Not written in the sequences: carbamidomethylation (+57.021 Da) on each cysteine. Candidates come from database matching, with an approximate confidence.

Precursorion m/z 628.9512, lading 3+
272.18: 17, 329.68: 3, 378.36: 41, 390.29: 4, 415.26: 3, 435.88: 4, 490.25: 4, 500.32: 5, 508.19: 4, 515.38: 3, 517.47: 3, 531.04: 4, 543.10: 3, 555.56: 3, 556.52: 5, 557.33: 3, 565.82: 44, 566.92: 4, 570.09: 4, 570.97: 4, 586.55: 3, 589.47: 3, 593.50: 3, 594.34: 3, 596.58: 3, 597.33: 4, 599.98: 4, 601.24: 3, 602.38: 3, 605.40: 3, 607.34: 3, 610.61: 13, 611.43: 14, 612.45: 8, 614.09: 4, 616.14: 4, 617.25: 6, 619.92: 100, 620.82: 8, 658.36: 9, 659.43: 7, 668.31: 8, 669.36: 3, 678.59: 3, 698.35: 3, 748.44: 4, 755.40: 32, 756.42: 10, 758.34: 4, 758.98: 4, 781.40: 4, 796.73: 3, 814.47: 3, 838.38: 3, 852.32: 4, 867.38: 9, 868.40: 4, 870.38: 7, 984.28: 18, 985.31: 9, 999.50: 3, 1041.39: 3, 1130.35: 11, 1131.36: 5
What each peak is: 490.25 [y6] | 658.36 [y8] | 378.36 [y9^2+] | 870.38 [y10] | 435.88 [y10^2+] | 517.47 [y11^2+] | 1130.35 [b9] | 565.82 [b9^2+] | 698.35 [b12^2+] | 415.26 [y5-H2O] | 755.40 [y9 or b14^2+] | 1131.36 [b9 iso1]
Assignment: YEKDMANYDPPAGGATGK [highly likely, 90%]
PTMs: none
Formula: C81H121N21O29S
Mass error: -2.2 ppm
Explained intensity: 31%
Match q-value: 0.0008
Measured neutral mass: 1883.832 Da

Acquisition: The sample originates from Magallana gigas. The sample: material: gill mitochondria; extract: phosphoprotein-enriched mitochondrial proteins. The digesting enzyme was trypsin. Fragment masses are of low resolution, good to about 0.5 m/z.